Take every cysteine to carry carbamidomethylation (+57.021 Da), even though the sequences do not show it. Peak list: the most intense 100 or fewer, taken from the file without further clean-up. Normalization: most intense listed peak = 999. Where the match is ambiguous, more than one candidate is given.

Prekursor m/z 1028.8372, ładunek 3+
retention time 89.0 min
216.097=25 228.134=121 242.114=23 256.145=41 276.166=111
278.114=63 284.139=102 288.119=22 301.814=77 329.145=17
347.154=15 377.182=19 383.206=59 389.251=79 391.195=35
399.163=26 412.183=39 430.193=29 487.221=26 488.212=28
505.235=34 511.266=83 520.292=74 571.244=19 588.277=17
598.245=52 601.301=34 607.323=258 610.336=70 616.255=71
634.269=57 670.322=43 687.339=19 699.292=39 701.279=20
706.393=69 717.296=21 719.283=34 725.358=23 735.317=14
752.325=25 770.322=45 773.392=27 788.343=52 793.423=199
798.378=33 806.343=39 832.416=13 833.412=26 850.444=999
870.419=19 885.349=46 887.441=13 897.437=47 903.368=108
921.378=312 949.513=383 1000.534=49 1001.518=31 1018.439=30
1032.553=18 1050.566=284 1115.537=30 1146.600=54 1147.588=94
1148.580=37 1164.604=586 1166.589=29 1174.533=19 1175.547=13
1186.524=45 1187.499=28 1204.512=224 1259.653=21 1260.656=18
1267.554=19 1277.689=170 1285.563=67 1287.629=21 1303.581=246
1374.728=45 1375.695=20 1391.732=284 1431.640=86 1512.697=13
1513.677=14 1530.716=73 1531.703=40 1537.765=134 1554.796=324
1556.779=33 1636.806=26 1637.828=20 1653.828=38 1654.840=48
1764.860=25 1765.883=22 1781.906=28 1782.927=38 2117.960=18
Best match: TTGSTGETADPWVQVYNLNTVGSVSMITR
Match probability: 0.99
PTMs: none
Calculated mass: 3083.4870 Da
Matched intensity: 81%
Bonds covered: 21 of 28
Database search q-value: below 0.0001
Source protein: Rhamnogalacturonase A/B/Epimerase-like pectate lyase domain-containing protein (SMACR_09111, A0A8S8ZIC8)
Species: Sordaria macrospora
Measured neutral mass: 3083.490 Da
Residues whose order the peaks leave open: T1-S4, T5-E7, A9-D10, T28-R29
Interpreted peaks: NT internal 216.097 | VQ internal 228.134 | b3-H2O 242.114 | PW-CO internal 256.145 | y2 276.166 | YN internal 278.114 | PW internal 284.139 | TGE internal 288.119 | b4-H2O 329.145 | b4 347.154 | VYN internal 377.182 | PWV internal 383.206 | y3 389.251 | QVY internal 391.195 | b5-H2O 430.193 | b6-H2O 487.221 | PWVQ internal 511.266 | y4 520.292 | y5 607.323 | PWVQV internal 610.336 | b7-H2O 616.255 | b7 634.269 | y6 706.393 | b8 735.317 | b9-H2O 788.343 | y7 793.423 | y8-NH3 833.412 | y8 850.444 | b10-H2O 903.368 | b10 921.378 | y9 949.513 | b11 1018.439 | y10-H2O 1032.553 | y10 1050.566 | y11-H2O 1146.600 | y11-NH3 1147.588 | y11 1164.604 | y21-H2O++ 1166.589 | b12 1204.512 | y12 1277.689 | b13-H2O 1285.563 | b13 1303.581 | y13 1391.732 | b14 1431.640 | b15-H2O 1512.697 | b15-NH3 1513.677 | b15 1530.716 | y14-NH3 1537.765 | y14 1554.796 | y16 1781.906 | b20-H2O 2117.960

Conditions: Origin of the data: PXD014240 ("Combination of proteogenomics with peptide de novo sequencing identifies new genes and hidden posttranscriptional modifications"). Source organism: Sordaria macrospora. Sample conditions: strain: R19027 (wild type); genotype: wild type; genome: PRJNA391581; material: mycelium; time: 7 days; medium: BMM liquid medium; method: trypsin digestion, pH 8. Digestion enzyme: trypsin.